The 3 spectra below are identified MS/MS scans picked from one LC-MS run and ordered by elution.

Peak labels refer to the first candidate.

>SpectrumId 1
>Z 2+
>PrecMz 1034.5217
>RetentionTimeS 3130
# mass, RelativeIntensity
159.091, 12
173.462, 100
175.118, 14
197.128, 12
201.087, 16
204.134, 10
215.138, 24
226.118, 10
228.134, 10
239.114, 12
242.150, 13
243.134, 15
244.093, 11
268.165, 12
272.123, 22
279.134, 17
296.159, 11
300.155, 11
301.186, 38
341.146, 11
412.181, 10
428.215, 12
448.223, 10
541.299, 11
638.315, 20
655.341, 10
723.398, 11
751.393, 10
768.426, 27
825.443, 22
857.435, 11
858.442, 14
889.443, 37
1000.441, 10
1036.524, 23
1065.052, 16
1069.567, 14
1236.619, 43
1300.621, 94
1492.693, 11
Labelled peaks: y2 = 204.13, GLG internal = 228.13, b3 = 242.15, LGE internal = 300.16, y3 = 301.19, NEP internal = 341.15, PANE internal = 412.18, b5 = 428.22, y4 = 448.22, b6 = 541.30, b7-NH3 = 638.32, b7 = 655.34, b8-NH3 = 751.39, b8 = 768.43, y9-CH4SO = 825.44, y9 = 889.44, y13-CH4SO = 1236.62, y13 = 1300.62
Best candidate: AGLGELNLPANEPGSSIM[+15.9949]PGK - very likely

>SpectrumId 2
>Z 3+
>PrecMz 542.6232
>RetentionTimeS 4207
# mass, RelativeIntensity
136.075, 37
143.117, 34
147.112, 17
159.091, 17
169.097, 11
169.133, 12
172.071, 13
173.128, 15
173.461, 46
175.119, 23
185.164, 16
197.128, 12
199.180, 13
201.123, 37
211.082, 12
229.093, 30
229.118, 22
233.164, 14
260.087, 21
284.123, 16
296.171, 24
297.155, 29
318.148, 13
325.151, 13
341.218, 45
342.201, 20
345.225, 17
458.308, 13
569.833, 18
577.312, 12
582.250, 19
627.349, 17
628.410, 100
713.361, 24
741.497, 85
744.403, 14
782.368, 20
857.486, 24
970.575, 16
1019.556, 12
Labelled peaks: y1 = 147.11, b3 = 260.09, y10++ = 569.83, y11++ = 627.35, y6 = 744.40, y7 = 857.49, y8 = 970.58
Best candidate: SGDIDPAIIEFIAHK - very likely

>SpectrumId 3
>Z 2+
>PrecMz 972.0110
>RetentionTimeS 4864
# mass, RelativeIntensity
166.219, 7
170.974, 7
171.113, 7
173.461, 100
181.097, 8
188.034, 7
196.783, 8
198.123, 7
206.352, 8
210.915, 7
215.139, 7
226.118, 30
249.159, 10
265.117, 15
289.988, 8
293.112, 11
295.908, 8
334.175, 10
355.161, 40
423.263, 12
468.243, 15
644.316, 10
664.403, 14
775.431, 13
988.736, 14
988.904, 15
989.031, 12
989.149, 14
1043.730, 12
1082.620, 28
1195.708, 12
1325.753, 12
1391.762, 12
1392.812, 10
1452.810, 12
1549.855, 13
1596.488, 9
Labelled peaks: a2 = 265.12, b2 = 293.11, PQE internal = 355.16, y3 = 423.26, PQEI internal = 468.24, y5 = 664.40, y13++ = 775.43, y9 = 1082.62, y10 = 1195.71, y12 = 1452.81, y13 = 1549.86
Best candidate: EYTPQEISAFILQYIK - very likely

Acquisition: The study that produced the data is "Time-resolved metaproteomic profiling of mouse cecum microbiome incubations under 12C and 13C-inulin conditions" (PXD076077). Cecal microbial cells incubated anaerobically at 37 °C in 10-fold diluted Gifu medium with 4 g/l inulin or U-13C-inulin; proteins trypsin-digested; label-free DDA LC-MS/MS on Orbitrap Fusion. Peptides were generated by digestion with trypsin. The instrument was Orbitrap Fusion, and the fragmentation method was HCD.